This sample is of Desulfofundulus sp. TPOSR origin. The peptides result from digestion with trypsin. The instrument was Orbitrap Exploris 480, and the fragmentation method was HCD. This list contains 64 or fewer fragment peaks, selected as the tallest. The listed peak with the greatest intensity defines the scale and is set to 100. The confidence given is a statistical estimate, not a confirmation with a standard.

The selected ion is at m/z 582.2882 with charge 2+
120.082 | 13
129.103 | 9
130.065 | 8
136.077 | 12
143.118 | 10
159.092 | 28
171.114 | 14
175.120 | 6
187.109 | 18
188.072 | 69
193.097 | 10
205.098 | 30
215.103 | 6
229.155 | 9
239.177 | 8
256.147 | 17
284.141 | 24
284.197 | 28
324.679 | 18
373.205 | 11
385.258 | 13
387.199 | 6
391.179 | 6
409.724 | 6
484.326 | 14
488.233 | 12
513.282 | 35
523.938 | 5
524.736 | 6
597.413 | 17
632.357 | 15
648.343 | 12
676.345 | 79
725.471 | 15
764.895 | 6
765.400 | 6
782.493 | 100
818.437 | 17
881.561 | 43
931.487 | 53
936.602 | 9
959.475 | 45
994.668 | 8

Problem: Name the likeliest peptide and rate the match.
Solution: {"LRNEYPWW": "90%"}

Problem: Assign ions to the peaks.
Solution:
136.077,imm(Y)
159.092,imm(W)
205.098,y1
387.199,b6++
391.179,y2
488.233,y3
513.282,b4
676.345,b5
931.487,a7
959.475,b7

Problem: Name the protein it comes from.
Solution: Membrane associated serine protease, rhomboid family (SAMN02745219_02325, A0A1M6IHL1, Desulfofundulus thermosubterraneus), residues 224 to 231.

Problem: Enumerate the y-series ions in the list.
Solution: y1, y2 and y3.